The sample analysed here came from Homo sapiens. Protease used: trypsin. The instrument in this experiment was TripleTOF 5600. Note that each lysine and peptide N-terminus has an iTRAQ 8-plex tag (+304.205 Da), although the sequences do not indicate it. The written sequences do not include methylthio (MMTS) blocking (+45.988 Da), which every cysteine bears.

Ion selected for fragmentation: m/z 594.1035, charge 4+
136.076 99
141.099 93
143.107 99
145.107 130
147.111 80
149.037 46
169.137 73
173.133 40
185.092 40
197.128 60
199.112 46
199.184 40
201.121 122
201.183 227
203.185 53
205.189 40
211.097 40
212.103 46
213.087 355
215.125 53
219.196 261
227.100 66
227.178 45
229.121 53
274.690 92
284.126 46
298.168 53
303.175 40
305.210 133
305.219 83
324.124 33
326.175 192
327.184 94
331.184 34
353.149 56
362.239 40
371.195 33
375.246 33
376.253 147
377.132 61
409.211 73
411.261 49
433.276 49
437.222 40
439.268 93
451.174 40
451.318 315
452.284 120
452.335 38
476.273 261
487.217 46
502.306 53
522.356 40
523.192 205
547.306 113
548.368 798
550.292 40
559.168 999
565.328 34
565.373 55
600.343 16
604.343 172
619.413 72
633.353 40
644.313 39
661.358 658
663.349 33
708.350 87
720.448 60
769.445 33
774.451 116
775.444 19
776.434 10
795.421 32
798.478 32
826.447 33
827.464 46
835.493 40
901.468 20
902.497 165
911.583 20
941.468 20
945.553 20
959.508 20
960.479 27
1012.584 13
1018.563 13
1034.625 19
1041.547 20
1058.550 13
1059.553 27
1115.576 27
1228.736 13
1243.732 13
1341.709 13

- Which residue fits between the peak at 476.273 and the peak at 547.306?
  Spacing 71.033 -> alanine (A), residue mass 71.037.

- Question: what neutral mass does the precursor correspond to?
  From (m/z − 1.00728) × 4 we get 2372.385 Da.

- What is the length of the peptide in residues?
  18 residues long.

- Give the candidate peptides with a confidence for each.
  GNAGGIQPDLLISLTAPK
Match probability: 99%
Other candidates: none

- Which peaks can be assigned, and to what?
  - y(2), 548.368
- b(5), 661.358
- y(1), 451.318
- b(2), 476.273
- b(4), 604.343
- b(7), 902.497
- y(6)-NH3++, 452.284
- b(6), 774.451
- b(3), 547.306
- y(2)++, 274.690
- y(3), 619.413
- y(4), 720.448
- b(1), 362.239

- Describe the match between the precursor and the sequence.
  Error -1.7 ppm vs. calculated m/z 594.1045.

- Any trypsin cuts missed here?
  Zero.